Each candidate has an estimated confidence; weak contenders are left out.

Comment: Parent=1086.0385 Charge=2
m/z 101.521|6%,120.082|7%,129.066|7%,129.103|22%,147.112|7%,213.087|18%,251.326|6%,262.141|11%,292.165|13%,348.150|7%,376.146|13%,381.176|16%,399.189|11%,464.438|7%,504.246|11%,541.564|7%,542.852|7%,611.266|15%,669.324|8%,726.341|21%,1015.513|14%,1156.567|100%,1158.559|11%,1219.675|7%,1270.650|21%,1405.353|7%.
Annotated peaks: 147.11 y(1) +K, 262.14 y(2) +D, 669.32 y(5) +PFY, 726.34 y(6) +G, 1156.57 y(10), 399.19 b(4), 611.27 b(6) +PD, 1015.51 b(9) +YKL, 129.10 y(1)-H2O, 381.18 b(4)-H2O, 213.09 int(PD), 292.17 int(YK), 504.25 int(PDYK), 120.08 imm F
First choice: (-17.03)-QISSPDYKLPVSFGPFYDK (strong, 90%)
Modified residues: cyclisation to pyroglutamate on the N-terminus; Elemental formula: C104H147N21O30; Precursor error: +0.1 ppm; Cleavages seen: 7 of 18; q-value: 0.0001; Source protein: Teichoic acid poly(glycerol phosphate) polymerase (tagF, P13485); Residues: 707-725; Organism: Bacillus subtilis; Observed mass: 2170.062 Da; Residues the ladder does not order: Q1-S4, P5-D6, Y7-L9, P10-F13, P15-Y17

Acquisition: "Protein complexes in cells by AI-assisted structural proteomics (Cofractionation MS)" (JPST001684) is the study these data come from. The sample was sourced from Bacillus subtilis subsp. subtilis str. 168. Experimental condition: strain: 168. The protein sample was treated with trypsin for digestion. Tandem mass spectra were obtained on Q Exactive.